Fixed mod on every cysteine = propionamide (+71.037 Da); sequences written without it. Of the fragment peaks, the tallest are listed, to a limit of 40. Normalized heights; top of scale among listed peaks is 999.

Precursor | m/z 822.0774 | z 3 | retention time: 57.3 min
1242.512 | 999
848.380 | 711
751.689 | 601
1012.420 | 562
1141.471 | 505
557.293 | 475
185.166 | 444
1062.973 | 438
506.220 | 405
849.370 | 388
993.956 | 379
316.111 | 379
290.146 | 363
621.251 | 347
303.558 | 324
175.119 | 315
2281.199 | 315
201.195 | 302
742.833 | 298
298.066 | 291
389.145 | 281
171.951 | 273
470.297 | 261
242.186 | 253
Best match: VLKEDALPDLKTEYEVDSEDR [99%]
Elemental formula: C106H170N26O41 | Mass error: +3.5 ppm | Intensity explained: 56% | Backbone bonds with an ion: 9 of 20 | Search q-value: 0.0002 | Organism: Bos taurus | Order not fixed by the main ion series: V1-E4, D5-L7, P8-K11, Y14-V16, S18-E19
Ions assigned: 175.119: y1; 185.166: a2; 242.186: int(LK); 290.146: y2; 316.111: int(EDA); 470.297: b4; 506.220: y4; 621.251: y5; 848.380: y14++; 1012.420: y8; 1141.471: y9; 1242.512: y10

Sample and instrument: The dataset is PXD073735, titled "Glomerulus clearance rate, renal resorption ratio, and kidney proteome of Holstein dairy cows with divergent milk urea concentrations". Origin (species): Bos taurus. enzyme=trypsin. MS/MS acquired on Q Exactive HF.